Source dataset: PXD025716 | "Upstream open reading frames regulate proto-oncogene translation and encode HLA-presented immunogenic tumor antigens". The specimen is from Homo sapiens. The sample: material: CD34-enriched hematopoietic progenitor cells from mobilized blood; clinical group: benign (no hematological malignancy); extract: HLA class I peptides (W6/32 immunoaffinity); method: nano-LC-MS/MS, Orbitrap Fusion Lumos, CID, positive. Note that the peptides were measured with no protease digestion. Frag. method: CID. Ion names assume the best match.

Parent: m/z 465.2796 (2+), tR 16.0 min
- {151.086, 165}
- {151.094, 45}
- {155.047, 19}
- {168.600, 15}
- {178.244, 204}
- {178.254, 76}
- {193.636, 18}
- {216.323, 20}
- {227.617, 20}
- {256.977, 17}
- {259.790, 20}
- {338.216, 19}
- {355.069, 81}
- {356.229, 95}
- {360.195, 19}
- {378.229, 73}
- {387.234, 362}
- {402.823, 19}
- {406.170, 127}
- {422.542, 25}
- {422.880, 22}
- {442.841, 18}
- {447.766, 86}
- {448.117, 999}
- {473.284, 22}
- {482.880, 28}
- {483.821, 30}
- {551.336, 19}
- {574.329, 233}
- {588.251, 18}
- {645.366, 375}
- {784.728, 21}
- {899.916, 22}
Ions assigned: 338.216 b4-H2O+, 356.229 b4+, 360.195 y3+, 387.234 y7++, 473.284 y4+, 574.329 y5+, 645.366 y6+
Top hit: GVKATLNAR, 0.99
Modifications: none
Molecular formula: C39H72N14O12
Calculated mass: 928.5454 Da
Precursor mass error: -0.8 ppm
Intensity explained: 34%
Bonds covered: 5 of 8
From protein: DNA replication licensing factor MCM6 (MCM6, Q14566)
Location: 488-496
Organism: Homo sapiens
Order taken from the database: G1-V2, N7-R9